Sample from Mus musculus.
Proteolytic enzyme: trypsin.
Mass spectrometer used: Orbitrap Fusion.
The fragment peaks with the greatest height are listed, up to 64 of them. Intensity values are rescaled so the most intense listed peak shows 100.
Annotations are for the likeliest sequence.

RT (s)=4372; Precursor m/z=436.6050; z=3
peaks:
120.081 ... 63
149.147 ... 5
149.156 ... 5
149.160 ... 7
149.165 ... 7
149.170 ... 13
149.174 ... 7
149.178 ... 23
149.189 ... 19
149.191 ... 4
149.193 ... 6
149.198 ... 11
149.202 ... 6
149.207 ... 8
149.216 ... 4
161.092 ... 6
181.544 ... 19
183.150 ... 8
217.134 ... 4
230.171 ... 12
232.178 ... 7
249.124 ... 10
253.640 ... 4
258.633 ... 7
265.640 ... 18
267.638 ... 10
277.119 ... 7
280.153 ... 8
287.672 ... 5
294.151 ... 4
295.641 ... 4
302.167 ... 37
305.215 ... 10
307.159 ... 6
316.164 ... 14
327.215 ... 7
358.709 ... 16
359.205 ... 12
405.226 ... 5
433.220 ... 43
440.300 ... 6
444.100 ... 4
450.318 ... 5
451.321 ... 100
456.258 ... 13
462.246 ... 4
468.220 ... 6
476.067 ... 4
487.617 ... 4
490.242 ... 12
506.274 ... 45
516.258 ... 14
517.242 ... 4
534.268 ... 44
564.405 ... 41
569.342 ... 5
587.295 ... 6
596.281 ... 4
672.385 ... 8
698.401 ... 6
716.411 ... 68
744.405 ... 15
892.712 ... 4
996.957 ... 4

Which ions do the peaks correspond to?
451.321: y1 +K[TMTpro]
564.405: y2 +I
277.119: b2 +FE
433.220: b3 +R
534.268: b4 +T
267.638: b4^2+
316.164: b5^2+ +P
744.405: b6 +I
516.258: b4-H2O
517.242: b4-NH3
258.633: b4-H2O^2+
307.159: b5-H2O^2+
249.124: a2
405.226: a3
506.274: a4
716.411: a6
120.081: immonium F
305.215: tag ion

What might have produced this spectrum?
FERTPIIK[TMTpro]
Est. probability: 0.99

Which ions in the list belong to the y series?
y1 and y2.

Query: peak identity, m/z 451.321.
The peak at m/z 451.321 belongs to y1, i.e. the last residue (K), charge 1+.

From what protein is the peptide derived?
Ankyrin-2 (Ank2, Q8C8R3), residues 2051 to 2058.

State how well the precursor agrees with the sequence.
The mass error is -0.1 ppm, as the calculated m/z is 436.6051.